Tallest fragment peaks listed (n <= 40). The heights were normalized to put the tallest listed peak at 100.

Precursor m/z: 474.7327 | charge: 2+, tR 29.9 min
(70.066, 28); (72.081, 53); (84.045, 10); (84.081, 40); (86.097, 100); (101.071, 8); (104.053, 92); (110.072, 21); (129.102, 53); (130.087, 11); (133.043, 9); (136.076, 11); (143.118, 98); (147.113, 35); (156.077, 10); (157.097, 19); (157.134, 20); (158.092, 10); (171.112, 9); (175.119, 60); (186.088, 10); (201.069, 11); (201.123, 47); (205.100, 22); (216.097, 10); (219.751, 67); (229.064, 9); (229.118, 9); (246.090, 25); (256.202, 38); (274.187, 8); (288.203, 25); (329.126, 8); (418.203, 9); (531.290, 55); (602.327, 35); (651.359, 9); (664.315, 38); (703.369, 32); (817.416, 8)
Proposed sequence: MNTALQDR
Confidence: very high
Other possibilities: -
Modified residues: none
Formula: C37H65N13O14S
Theoretical neutral mass: 947.4495 Da
Precursor mass error: +1.5 ppm
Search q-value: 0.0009
From protein: Short stop, isoform H (shot, A1Z9J3)
Protein positions: 437-444
Measured neutral mass: 947.451 Da
Order not shown by the fragments: Q6-D7
Peak annotations:
175.12,y1
418.20,y3
531.29,y4
602.33,y5
703.37,y6
817.42,y7
246.09,b2
158.09,y1-NH3
229.06,b2-NH3
329.13,b3-H2O
84.05,Q-NH3 immonium
86.10,L/I immonium
101.07,Q immonium
104.05,M immonium

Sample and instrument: Source organism: Drosophila melanogaster. Sample conditions: material: flight muscle. The proteins were cleaved with trypsin. Note that the data were acquired on Q Exactive HF with HCD fragmentation.